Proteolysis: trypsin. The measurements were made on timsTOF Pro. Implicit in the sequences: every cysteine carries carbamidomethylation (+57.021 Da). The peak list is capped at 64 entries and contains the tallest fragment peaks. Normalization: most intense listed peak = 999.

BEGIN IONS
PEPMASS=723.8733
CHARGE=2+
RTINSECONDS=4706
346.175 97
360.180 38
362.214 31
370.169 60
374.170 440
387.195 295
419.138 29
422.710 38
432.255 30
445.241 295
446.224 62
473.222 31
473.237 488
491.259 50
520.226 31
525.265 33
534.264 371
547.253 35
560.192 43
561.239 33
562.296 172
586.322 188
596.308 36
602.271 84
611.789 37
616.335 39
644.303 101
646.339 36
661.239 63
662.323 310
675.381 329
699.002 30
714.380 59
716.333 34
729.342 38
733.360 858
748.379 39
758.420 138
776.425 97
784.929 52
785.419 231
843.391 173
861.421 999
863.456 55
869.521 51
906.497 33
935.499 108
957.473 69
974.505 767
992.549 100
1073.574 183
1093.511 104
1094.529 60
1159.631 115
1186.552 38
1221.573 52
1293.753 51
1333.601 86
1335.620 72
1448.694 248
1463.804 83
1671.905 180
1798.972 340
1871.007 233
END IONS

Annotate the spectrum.
y3+ (387.195), y4+ (534.264), y5+ (662.323), y6+ (733.360), y7+ (861.421), y8+ (974.505), y9+ (1073.574), b3+ (374.170), b4+ (473.237), b5+ (586.322), b6+ (714.380), b7+ (785.419), y3-NH3+ (370.169), y6-NH3+ (716.333), y8-NH3+ (957.473), a3+ (346.175), a4+ (445.241)

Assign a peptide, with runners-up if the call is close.
[Gln->pyro-Glu]-QYVVLQAQFPDR
Conf.: confident

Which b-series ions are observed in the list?
b3, b4, b5, b6 and b7.

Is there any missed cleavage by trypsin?
None were missed.

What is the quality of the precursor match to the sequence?
The m/z calculates to 723.8724, so the error is +1.2 ppm.